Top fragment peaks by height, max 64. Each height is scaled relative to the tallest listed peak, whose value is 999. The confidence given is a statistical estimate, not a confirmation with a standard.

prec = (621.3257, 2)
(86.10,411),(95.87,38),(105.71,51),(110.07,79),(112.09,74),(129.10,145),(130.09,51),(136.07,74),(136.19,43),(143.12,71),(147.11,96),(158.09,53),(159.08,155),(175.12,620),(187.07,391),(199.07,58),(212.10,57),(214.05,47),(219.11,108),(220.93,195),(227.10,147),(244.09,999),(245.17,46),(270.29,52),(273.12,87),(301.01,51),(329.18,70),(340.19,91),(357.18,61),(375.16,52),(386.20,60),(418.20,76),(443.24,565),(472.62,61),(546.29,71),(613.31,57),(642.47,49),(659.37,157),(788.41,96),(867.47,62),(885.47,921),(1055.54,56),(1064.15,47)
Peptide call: DAGLPELKQDR, probability 0.99
Modified residues: none; Matched intensity: 77%; Backbone bonds with an ion: 8 of 10; Taxon: Nitrospira moscoviensis; Neutral mass: 1240.637 Da
What each peak is: 244.09 (b3), 885.47 (y7), 175.12 (y1), 443.24 (y7 2+), 86.10 (Imm-L/I), 187.07 (b2), 659.37 (y5), 159.08 (a2), 227.10 (int(PE)), 788.41 (y6), 340.19 (int(LPE)), 273.12 (y2-NH3), 418.20 (y3), 112.09 (Imm-R-NH3), 546.29 (y4), 329.18 (a4), 867.47 (y7-H2O), 357.18 (b4), 386.20 (y6-NH3 2+), 158.09 (y1-NH3)

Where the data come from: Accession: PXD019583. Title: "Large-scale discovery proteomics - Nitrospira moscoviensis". Species of origin: Nitrospira moscoviensis. Sample details: run type: fraction series; strain: M-1; genome: NZ_CP011801.1; material: cells; medium: NOB mineral salts medium with nitrite; setting: membrane bioreactor, steady state; extract: soluble protein fraction, high pH reversed-phase fractionated; fraction: high pH fraction 2. Digestion of the proteins employed trypsin. Measured on Q Exactive.